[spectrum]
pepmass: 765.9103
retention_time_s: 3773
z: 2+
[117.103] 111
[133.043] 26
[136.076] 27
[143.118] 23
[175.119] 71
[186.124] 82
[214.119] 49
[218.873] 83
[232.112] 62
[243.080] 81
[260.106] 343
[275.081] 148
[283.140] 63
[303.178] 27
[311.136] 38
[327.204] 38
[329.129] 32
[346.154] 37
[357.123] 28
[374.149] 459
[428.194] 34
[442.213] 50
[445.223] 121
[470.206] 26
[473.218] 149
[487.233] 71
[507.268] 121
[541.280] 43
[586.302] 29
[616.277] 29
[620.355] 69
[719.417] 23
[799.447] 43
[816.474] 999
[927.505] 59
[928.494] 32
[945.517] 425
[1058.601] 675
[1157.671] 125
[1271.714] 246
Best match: VC(cam)NVLEPVLGFQR [0.99]
PTMs: carbamidomethylation on C2 | Calculated monoisotopic mass: 1529.8024 Da | Precursor mass error: +2.4 ppm | Explained intensity: 88% | Precursor neutral mass: 1529.806 Da
Annotation: 175.119: y1, 303.178: y2, 507.268: y4, 620.355: y5, 719.417: y6, 816.474: y7, 945.517: y8, 1058.601: y9, 1157.671: y10, 1271.714: y11, 260.106: b2, 374.149: b3, 473.218: b4, 586.302: b5, 799.447: y7-NH3, 927.505: y8-H2O, 928.494: y8-NH3, 357.123: b3-NH3, 232.112: a2, 346.154: a3, 445.223: a4, 186.124: internal NV-CO, 214.119: internal NV, 275.081: internal C(cam)N, 327.204: internal NVL, 487.233: internal C(cam)NVL, 133.043: imm. C(cam)

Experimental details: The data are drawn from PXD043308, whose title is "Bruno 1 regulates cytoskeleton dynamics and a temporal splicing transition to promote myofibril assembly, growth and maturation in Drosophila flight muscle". The biological source of the sample is Drosophila melanogaster. Conditions of this sample: material: flight muscle. Cleavage enzyme: trypsin. The instrument in this experiment was Q Exactive HF; ions were fragmented by HCD.